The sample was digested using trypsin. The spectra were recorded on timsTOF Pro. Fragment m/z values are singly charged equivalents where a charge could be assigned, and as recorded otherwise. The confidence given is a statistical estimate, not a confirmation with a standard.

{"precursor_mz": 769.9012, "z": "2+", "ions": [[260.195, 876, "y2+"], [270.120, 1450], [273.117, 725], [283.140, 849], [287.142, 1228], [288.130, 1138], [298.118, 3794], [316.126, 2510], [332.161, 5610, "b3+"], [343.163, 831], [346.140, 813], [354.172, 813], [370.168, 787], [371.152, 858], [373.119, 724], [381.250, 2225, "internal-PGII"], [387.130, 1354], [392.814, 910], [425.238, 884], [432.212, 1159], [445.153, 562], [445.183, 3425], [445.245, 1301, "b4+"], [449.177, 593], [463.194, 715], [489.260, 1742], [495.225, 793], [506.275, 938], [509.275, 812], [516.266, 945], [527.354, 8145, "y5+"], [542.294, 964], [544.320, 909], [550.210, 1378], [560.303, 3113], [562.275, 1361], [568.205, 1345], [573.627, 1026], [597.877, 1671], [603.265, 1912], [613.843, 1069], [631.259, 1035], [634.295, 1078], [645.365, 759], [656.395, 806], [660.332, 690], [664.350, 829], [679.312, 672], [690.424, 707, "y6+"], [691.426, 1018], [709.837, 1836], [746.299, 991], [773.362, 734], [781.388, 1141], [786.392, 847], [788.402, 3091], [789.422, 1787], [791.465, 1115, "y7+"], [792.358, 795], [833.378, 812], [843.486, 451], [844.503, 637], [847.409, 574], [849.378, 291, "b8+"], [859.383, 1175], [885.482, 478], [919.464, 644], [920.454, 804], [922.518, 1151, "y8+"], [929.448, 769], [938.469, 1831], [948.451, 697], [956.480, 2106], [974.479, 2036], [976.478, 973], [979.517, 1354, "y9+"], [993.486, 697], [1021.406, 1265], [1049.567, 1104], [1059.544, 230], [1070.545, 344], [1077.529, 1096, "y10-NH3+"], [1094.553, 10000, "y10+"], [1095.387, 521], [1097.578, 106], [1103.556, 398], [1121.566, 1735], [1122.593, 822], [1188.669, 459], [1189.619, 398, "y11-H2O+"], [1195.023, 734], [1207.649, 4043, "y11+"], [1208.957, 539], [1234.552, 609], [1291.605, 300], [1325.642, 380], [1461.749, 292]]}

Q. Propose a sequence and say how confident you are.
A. SMIIDGMTYPGIIK [very high, 99%]

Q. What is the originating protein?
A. Inter-alpha-trypsin inhibitor heavy chain H4 (ITIH4, Q14624), residues 83 to 96.

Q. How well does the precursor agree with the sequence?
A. The m/z should be 769.9015 in theory, so the error is -0.4 ppm.

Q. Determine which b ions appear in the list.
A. b3, b4 and b8.

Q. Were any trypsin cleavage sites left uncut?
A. Zero missed sites.